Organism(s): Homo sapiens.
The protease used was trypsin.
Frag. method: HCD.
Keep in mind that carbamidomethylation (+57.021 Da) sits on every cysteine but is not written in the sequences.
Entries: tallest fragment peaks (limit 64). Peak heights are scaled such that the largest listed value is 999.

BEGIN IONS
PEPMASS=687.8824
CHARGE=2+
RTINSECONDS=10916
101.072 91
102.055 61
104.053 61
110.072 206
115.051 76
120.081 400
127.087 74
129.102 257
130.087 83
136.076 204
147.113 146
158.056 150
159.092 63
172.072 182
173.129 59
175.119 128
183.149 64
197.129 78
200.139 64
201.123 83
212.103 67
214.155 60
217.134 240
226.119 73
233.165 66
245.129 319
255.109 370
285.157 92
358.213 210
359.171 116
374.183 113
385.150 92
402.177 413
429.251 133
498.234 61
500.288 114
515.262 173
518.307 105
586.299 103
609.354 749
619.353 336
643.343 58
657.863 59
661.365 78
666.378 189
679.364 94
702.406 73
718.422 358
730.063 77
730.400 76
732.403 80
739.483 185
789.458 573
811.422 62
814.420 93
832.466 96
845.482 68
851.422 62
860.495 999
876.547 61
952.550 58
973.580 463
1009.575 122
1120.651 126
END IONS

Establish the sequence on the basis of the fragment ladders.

Given a precursor m/z of 687.8824 and a charge of 2+, the neutral mass equals 1373.750 Da.

y series, read from the C-terminus, starting from water plus a proton (19.018):
y1 147.113: +128.095 = K
y(n) 518.307: +371.194 = a gap of unknown composition
y(n) 619.353: +101.046 = T
y(n) 718.422: +99.069 = V
y(n) 789.458: +71.036 = A
y(n) 860.495: +71.037 = A
y(n) 973.580: +113.085 = L/I
y(n) 1120.651: +147.071 = F
Delta (MH+ - last y): 254.11 = a gap of unknown composition

Reading the b ions from the N-terminus, with a proton (1.007) as the start:
b1 158.056: +157.049 = N with the terminal +43.01
b2 255.109: +97.053 = P
b3 402.177: +147.068 = F
b4 515.262: +113.085 = L/I
b5 586.299: +71.037 = A

Result: (+43.01)-NPFLAAVT<371.194>K, incomplete where a mass is shown. Read L as L or I.

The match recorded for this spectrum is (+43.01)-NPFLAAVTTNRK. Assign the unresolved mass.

The gap of 371.194 is TNR, calculated 371.192.
The peptide's calculated mass is 1373.742 Da.

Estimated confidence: very high, 99%
Identified fragments: y1 = 147.113, y4 = 518.307, y5 = 619.353, y6 = 718.422, y7 = 789.458, y8 = 860.495, y9 = 973.580, y10 = 1120.651, y11^2 = 609.354, b1 = 158.056, b2 = 255.109, b3 = 402.177, b4 = 515.262, b5 = 586.299, y1-H2O = 129.102, y1-NH3 = 130.087, b3-NH3 = 385.150, b4-NH3 = 498.234, a3 = 374.183, prec-NH3^2 = 679.364, internal VT-CO = 173.129, internal VT = 201.123, internal PF-CO = 217.134, internal PF = 245.129, internal PFL = 358.213, internal PFLA = 429.251, internal PFLAA = 500.288, Imm-F = 120.081